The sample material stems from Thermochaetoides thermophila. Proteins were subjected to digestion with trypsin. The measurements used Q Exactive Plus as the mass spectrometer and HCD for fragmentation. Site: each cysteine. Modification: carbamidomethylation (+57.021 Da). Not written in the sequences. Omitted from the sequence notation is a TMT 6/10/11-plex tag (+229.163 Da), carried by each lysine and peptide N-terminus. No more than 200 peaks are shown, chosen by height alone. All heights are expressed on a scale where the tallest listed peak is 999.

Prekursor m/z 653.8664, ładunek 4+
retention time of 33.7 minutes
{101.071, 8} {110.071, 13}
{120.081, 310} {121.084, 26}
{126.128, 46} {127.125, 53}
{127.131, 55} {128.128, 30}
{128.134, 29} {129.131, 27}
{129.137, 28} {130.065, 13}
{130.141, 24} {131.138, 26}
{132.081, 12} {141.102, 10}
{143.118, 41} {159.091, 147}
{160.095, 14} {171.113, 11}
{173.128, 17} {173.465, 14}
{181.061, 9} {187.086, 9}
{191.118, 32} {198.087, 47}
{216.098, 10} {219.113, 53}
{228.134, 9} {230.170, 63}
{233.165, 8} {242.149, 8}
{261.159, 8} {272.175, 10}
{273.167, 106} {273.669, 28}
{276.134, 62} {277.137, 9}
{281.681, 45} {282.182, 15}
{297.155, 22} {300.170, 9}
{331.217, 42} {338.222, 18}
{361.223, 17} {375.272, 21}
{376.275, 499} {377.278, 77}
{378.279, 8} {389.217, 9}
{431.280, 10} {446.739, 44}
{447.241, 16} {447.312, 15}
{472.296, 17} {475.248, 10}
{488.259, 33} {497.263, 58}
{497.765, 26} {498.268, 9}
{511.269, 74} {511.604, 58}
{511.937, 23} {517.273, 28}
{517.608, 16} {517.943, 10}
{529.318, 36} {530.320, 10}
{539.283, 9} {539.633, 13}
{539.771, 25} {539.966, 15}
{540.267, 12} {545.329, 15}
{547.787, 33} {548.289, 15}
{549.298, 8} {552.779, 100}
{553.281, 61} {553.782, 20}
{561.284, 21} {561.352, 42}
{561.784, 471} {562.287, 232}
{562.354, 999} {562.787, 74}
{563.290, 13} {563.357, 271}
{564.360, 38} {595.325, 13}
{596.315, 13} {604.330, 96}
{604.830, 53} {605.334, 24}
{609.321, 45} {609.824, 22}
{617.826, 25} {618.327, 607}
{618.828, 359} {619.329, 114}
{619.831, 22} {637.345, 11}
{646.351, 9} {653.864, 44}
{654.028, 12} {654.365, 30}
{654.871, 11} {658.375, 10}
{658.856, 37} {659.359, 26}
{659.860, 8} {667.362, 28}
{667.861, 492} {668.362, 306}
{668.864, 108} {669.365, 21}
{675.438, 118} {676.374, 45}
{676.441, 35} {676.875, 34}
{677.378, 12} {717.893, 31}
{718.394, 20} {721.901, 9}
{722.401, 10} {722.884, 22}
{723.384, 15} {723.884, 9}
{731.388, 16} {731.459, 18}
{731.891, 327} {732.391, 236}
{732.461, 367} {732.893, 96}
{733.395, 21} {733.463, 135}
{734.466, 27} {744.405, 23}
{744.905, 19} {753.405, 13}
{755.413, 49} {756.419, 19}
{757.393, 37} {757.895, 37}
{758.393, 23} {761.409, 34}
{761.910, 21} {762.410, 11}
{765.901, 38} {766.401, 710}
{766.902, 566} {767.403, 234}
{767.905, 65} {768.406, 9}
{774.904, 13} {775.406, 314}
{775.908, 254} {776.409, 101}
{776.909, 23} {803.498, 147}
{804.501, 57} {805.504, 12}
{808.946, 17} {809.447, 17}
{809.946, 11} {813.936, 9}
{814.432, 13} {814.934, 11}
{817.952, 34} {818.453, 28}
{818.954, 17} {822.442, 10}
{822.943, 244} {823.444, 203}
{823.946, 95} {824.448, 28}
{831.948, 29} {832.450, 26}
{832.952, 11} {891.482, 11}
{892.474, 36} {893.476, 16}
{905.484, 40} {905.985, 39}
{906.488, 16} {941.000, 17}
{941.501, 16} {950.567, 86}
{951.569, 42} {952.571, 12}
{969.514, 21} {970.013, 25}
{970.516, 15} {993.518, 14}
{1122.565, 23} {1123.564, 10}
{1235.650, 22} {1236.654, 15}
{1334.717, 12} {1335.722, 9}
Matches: {"TPTPEHTEIVQSIFAGLWK": 0.99}
Mods: only the fixed ones | Mass error: -1.9 ppm | Matched intensity: 88% | Bonds covered: 16 of 18 | Protein: methionine--tRNA ligase (CTHT_0026690, G0S6M0) | Protein's organism: Chaetomium thermophilum
Fragment ions: 562.35: y(2), 766.40: b(12)-H2O(2+), 618.33: b(9)(2+), 766.90: b(12)-H2O(2+) iso1, 376.28: y(1), 667.86: b(10)(2+), 561.78: b(8)(2+), 732.46: y(4), 618.83: b(9)(2+) iso1, 731.89: b(11)(2+), 775.41: b(12)(2+), 120.08: Imm-F, 668.36: b(10)(2+) iso1, 563.36: y(2) iso1, 775.91: b(12)(2+) iso1, 822.94: b(13)-H2O(2+), 732.39: b(11)(2+) iso1, 767.40: b(12)-H2O(2+) iso2, 562.29: b(8)(2+) iso1, 823.44: b(13)-H2O(2+) iso1, 159.09: Imm-W, 803.50: y(5), 733.46: y(4) iso1, 675.44: y(3), 619.33: b(9)(2+) iso2, 668.86: b(10)(2+) iso2, 273.17: y(2)-NH3(2+), 776.41: b(12)(2+) iso2, 552.78: b(8)-H2O(2+), 732.89: b(11)(2+) iso2, 823.95: b(13)-H2O(2+) iso2, 950.57: y(6), 377.28: y(1) iso1, 562.79: b(8)(2+) iso2, 767.91: b(12)-H2O(2+) iso3, 230.17: whole tag, 276.13: FAG internal, 553.28: b(8)-H2O(2+) iso1, 497.26: b(7)(2+), 804.50: y(5) iso1, 127.13: reporter, 219.11: FA internal, 127.13: reporter, 755.41: b(5), 198.09: QS-H2O internal, 126.13: reporter, 281.68: y(2)(2+), 609.32: b(9)-H2O(2+), 446.74: b(6)(2+), 653.86: p(4+), 951.57: y(6) iso1, 331.22: b(1), 143.12: GL-CO internal, 905.48: b(14)(2+), 905.99: b(14)(2+) iso1, 564.36: y(2) iso2, 658.86: b(10)-H2O(2+), 892.47: b(6), 529.32: b(3), 676.44: y(3) iso1, 488.26: b(7)-H2O(2+), 191.12: FA-CO internal, 128.13: reporter, 831.95: b(13)(2+), 128.13: reporter, 824.45: b(13)-H2O(2+) iso3, 129.14: reporter, 273.67: y(2)-NH3(2+) iso1, 734.47: y(4) iso2, 129.13: reporter, 121.08: Imm-F iso1, 832.45: b(13)(2+) iso1, 131.14: reporter, 659.36: b(10)-H2O(2+) iso1, 497.77: b(7)(2+) iso1, 970.01: b(16)(2+) iso1, 130.14: reporter, 1122.57: b(8), 776.91: b(12)(2+) iso3, 619.83: b(9)(2+) iso3, 609.82: b(9)-H2O(2+) iso1, 722.88: b(11)-H2O(2+), 1235.65: b(9), 969.51: b(16)(2+), 669.37: b(10)(2+) iso3, 733.40: b(11)(2+) iso3, 553.78: b(8)-H2O(2+) iso2, 756.42: b(5) iso1, 338.22: y(3)(2+), 941.00: b(15)(2+), 941.50: b(15)(2+) iso1, 447.24: b(6)(2+) iso1, 893.48: b(6) iso1, 906.49: b(14)(2+) iso2, 723.38: b(11)-H2O(2+) iso1, 282.18: y(2)(2+) iso1, 1236.65: b(9) iso1, 545.33: y(2)-NH3, 970.52: b(16)(2+) iso2, 160.10: Imm-W iso1, 993.52: b(7), 110.07: Imm-H, 563.29: b(8)(2+) iso3, 805.50: y(5) iso2, 952.57: y(6) iso2, 1334.72: b(10), 832.95: b(13)(2+) iso2, 171.11: GL internal, 1123.56: b(8) iso1, 530.32: b(3) iso1, 272.18: LW-CO internal, 216.10: QS internal, 300.17: LW internal, 723.88: b(11)-H2O(2+) iso2, 498.27: b(7)(2+) iso2, 277.14: FAG internal iso1, 1335.72: b(10) iso1, 389.22: IFAG internal, 228.13: VQ internal, 261.16: IF internal, 378.28: y(1) iso2, 233.17: IF-CO internal, 659.86: b(10)-H2O(2+) iso2, 242.15: AGL internal, 101.07: Imm-Q